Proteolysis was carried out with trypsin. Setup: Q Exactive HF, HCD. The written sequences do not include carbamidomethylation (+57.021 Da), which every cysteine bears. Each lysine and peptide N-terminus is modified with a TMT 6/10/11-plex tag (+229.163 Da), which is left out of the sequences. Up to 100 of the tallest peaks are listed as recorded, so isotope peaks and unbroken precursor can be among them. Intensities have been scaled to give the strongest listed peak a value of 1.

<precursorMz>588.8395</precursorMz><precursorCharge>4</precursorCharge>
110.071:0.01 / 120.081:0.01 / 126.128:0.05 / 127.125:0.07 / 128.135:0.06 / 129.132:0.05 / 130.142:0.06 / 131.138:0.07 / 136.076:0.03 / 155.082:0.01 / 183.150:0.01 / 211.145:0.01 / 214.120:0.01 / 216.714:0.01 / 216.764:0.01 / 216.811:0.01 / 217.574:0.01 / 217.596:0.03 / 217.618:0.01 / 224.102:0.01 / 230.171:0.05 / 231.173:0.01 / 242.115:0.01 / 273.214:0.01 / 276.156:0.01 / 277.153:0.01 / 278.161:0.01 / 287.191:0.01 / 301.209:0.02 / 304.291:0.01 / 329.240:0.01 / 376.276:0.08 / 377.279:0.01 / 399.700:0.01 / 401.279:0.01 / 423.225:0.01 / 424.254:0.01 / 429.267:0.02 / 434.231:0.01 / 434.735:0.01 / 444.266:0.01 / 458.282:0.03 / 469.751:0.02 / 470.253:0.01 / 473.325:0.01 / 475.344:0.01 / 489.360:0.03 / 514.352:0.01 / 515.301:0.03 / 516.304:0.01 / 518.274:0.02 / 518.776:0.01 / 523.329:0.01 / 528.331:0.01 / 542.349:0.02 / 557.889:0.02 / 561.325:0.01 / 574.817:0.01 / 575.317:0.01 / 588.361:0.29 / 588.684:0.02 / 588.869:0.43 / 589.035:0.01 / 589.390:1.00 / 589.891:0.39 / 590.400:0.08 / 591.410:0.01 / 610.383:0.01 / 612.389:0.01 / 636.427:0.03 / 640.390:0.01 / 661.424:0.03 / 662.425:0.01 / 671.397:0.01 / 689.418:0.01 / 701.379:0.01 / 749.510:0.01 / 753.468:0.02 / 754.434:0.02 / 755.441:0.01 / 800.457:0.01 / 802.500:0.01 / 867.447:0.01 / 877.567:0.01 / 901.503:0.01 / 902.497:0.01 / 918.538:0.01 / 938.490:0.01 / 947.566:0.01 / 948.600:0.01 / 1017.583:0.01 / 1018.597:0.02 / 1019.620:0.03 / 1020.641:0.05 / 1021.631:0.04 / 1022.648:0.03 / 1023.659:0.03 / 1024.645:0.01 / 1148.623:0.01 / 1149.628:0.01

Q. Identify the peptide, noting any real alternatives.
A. GHVTQDAPIPGSPLYTIK (very strong)

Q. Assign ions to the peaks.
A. 376.276 (y1) | 127.125 (tag reporter) | 131.138 (tag reporter) | 130.142 (tag reporter) | 128.135 (tag reporter) | 126.128 (tag reporter) | 129.132 (tag reporter) | 230.171 (cleaved tag) | 489.360 (y2) | 136.076 (imm(Y)) | 518.274 (b8(2+)) | 753.468 (y4) | 469.751 (b7(2+)) | 224.102 (internal-PGS-H2O) | 1148.623 (b9) | 574.817 (b9(2+)) | 242.115 (internal-PGS) | 938.490 (b7) | 434.231 (b6(2+)) | 518.776 (b8(2+)+i) | 377.279 (y1+i) | 470.253 (b7(2+)+i) | 575.317 (b9(2+)+i) | 867.447 (b6) | 424.254 (b2) | 1149.628 (b9+i) | 231.173 (cleaved tag+i) | 287.191 (b1) | 434.735 (b6(2+)+i) | 110.071 (imm(H))

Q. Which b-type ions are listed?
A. b1, b2, b6, b7, b8 and b9.

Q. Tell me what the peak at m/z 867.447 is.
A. m/z 867.447: b6, the first 6 residues (GHVTQD), charge 1+.